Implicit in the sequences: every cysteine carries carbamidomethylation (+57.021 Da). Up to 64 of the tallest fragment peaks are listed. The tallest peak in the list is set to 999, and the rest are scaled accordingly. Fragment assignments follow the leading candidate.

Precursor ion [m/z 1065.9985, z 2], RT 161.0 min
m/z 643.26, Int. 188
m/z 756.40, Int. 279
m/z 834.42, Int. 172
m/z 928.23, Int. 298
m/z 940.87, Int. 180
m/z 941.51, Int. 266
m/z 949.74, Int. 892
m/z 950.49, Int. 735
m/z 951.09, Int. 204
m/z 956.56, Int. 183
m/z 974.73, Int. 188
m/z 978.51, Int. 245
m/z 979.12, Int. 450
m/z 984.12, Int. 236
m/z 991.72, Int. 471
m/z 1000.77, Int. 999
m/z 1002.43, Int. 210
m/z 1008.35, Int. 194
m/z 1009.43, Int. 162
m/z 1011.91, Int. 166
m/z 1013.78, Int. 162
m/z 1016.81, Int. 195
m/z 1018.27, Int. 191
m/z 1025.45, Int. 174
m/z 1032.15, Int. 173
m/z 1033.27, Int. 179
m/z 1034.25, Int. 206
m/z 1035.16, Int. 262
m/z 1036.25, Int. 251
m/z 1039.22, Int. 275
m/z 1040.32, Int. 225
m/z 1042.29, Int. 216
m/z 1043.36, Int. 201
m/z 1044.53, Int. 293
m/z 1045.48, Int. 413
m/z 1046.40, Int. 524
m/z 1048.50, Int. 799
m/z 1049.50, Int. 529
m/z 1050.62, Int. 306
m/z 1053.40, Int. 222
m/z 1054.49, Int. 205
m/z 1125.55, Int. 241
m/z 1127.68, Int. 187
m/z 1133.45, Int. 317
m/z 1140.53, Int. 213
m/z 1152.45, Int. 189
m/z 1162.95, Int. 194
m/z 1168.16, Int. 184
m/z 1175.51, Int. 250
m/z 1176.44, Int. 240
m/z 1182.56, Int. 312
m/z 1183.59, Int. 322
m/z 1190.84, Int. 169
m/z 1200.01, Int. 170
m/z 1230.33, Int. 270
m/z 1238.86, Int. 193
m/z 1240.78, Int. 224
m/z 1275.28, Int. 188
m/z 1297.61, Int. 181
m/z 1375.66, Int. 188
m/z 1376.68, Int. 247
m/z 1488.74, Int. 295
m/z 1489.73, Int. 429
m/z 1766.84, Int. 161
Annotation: 643.26 is y6, 756.40 is y7 +I, 956.56 is y9 +SI, 1182.56 is y11 +PE, 1297.61 is y12 +D, 834.42 is b9, 1046.40 is b11 +DP, 1175.51 is b12 +E, 1375.66 is b14 +SI, 1488.74 is b15 +I
Suggested sequence: GIAIGDGYSDPESIIGGYAEF
Certainty: very likely, 85%
Modified residues: none
Formula: C96H139N21O34
Calculated mass: 2129.9793 Da
Precursor error: +1.5 ppm
Bonds covered: 6 of 20
Protein: Probable serine carboxypeptidase CPVL (CPVL, Q9H3G5)
Protein positions: 232-252
Measured neutral mass: 2129.982 Da
Termini: one end was not made by the enzyme
Order not fixed by the main ion series: G1-S9, S13-I14, G16-F21

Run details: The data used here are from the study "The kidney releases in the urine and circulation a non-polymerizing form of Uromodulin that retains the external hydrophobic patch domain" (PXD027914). Sampled organism(s): Homo sapiens. Conditions of this sample: method: Orbitrap Fusion Lumos, chymotrypsin digest, CID. Digestion: chymotrypsin. The spectra were recorded with CID fragmentation. Fragment m/z values are accurate only to about 0.5.